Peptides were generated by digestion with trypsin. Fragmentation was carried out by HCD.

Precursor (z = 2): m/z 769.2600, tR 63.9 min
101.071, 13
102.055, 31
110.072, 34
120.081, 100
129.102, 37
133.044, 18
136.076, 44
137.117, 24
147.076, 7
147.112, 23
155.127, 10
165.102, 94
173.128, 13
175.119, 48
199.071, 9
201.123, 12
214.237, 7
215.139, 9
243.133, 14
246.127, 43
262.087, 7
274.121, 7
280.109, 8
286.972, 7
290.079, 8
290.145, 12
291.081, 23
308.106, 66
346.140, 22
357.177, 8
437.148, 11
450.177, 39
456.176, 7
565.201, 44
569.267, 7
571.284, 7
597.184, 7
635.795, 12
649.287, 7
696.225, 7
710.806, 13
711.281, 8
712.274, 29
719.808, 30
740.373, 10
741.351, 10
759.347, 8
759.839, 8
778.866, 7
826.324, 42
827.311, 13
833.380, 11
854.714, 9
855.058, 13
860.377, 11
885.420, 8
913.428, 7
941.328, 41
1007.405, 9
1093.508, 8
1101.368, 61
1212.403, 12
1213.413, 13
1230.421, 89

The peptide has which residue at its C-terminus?
Arginine, i.e. R.

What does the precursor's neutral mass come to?
Applying (m/z − 1.00728) × 2 yields 1536.505 Da.

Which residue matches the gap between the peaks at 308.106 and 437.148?
The gap comes to 129.042. The residue that fits is glutamate (E), residue mass 129.043.

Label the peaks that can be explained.
imm(E) (102.055); imm(F) (120.081); imm(C(cam)) (133.044); y1 (175.119); int. C(+57.02)E-CO (262.087); a2 (280.109); int. C(+57.02)E (290.079); y2 (290.145); b2 (308.106); b3 (437.148); y3 (450.177); y4 (565.201); b4 (597.184); y5 (712.274); y6 (826.324); y7 (941.328); y8 (1101.368); y9-H2O (1212.403); y9-H2O M+1 (1213.413); y9 (1230.421)

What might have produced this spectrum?
FC(+57.02)EC(+57.02)DNFN(+0.98)C(+57.02)DR
Estimated confidence: very high
Not ruled out: none in contention